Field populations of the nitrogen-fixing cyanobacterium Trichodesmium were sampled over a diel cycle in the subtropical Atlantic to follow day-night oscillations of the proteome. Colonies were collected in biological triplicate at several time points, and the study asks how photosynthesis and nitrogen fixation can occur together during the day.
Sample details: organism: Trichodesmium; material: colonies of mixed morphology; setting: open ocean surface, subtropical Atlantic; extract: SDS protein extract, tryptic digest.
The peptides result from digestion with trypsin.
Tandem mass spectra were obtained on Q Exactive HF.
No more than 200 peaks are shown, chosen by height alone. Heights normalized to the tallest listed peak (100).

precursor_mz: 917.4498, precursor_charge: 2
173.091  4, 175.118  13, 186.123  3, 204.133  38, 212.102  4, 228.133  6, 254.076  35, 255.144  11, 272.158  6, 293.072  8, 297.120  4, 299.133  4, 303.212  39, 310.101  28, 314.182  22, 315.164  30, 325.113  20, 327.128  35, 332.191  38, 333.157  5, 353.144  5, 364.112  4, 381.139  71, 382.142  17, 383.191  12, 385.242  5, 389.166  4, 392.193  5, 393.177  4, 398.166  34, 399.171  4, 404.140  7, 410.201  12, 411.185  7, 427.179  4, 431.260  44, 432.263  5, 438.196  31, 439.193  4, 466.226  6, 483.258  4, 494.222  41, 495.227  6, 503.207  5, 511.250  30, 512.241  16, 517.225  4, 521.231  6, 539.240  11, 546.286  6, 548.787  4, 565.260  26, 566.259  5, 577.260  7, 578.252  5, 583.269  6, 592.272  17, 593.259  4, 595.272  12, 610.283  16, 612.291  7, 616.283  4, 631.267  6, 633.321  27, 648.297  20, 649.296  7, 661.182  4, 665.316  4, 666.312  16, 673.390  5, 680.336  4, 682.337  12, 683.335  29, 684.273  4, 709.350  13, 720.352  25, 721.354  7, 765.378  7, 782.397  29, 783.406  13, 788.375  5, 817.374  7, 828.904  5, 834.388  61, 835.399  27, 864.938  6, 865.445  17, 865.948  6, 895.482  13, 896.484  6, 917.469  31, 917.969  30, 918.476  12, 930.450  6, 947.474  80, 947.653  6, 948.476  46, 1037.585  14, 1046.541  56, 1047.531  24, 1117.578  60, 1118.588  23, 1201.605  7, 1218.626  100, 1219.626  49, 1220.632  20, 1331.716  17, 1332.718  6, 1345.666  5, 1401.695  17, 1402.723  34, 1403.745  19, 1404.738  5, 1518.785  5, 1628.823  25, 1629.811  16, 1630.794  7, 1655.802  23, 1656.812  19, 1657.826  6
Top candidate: (+57.02)-MQDAITAVINSSDVQGK
Confidence in the match: 75%
Close rivals: none found
Precursor neutral mass: 1832.885 Da
Ions assigned:
186.12 y2-H2O
204.13 y2
272.16 internal TAV
314.18 y3-H2O
315.16 y3-NH3
332.19 y3
385.24 internal ITAV
389.17 internal SSDV
404.14 internal NSSD
431.26 y4
432.26 y4 M+1
546.29 y5
616.28 b5
633.32 y6
720.35 y7
721.35 y7 M+1
817.37 y8-NH3
834.39 y8
835.40 y8 M+1
930.45 y9-NH3
947.47 y9
948.48 y9 M+1
1046.54 y10
1117.58 y11
1118.59 y11 M+1
1201.61 b11
1218.63 y12
1219.63 y12 M+1
1220.63 y12 M+2
1331.72 y13
1332.72 y13 M+1
1402.72 y14
1628.82 y16-NH3
1630.79 b15